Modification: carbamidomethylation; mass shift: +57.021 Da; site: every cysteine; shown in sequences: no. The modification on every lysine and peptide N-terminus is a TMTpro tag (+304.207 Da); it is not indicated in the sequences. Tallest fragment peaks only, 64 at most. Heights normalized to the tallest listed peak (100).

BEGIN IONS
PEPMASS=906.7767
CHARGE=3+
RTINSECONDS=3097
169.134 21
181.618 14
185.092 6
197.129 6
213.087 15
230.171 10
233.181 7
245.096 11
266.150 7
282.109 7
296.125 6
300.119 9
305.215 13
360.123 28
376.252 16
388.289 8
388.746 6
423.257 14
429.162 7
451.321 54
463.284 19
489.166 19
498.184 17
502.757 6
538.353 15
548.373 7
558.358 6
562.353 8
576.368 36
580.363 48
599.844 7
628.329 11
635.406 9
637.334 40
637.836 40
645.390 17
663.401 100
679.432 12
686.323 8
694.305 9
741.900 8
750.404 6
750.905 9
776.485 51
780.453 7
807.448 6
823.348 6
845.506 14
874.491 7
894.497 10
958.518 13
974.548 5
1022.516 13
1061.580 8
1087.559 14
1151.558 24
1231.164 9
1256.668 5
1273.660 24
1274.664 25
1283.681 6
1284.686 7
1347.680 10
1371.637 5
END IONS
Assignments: 451.321 y1, 580.363 y2, 679.432 y3, 776.485 y4, 388.746 y4++, 1371.637 y9, 686.323 y9++, 376.252 b1, 463.284 b2, 576.368 b3, 663.401 b4, 1022.516 b7, 1151.558 b8, 1347.680 b10, 562.353 y2-H2O, 845.506 y5-H3PO4, 423.257 y5-H3PO4++, 974.548 y6-H3PO4, 1061.580 y7-H3PO4, 1273.660 y9-H3PO4, 637.334 y9-H3PO4++, 558.358 b3-H2O, 645.390 b4-H2O, 958.518 b7-CH4SO, 1087.559 b8-CH4SO, 1283.681 b10-CH4SO, 548.373 a3, 635.406 a4, 169.134 int PV-CO, 185.092 int SP, 197.129 int PV, 213.087 int PD, 245.096 int PM[Oxidation], 282.109 int PDS-H2O, 300.119 int PDS, 360.123 int PM[Oxidation]D, 429.162 int PDSE, 489.166 int PM[Oxidation]DE, 305.215 tag ion, 637.836 y9-H3PO4++ isotope, 1274.664 y9-H3PO4 isotope, 1284.686 b10-CH4SO isotope
Potential peptides: {"ASLSPM[Oxidation]DEPVPDSES[Phospho]PVEK": 0.98}
Modified residues: oxidation on M6 and phosphorylation on S15 | Monoisotopic mass: 2717.3004 Da | Share of listed intensity explained: 81% | Cleavages seen: 11 of 18 | From protein: Microtubule-associated protein 1B (Map1b, P14873) | Species: Mus musculus | Observed mass: 2717.308 Da

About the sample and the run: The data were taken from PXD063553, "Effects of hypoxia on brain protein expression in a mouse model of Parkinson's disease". Sample: Mus musculus. The sample: strain: C57BL/6J; material: substantia nigra; extract: phosphopeptide enrichment (Fe-NTA); method: TMTpro multiplex, Orbitrap LC-MS/MS; mixed conditions: alpha-synuclein monomer or preformed fibril injection, normoxia (21% oxygen) or hypoxia (11% oxygen). Proteins were digested with trypsin. Fragmented by HCD.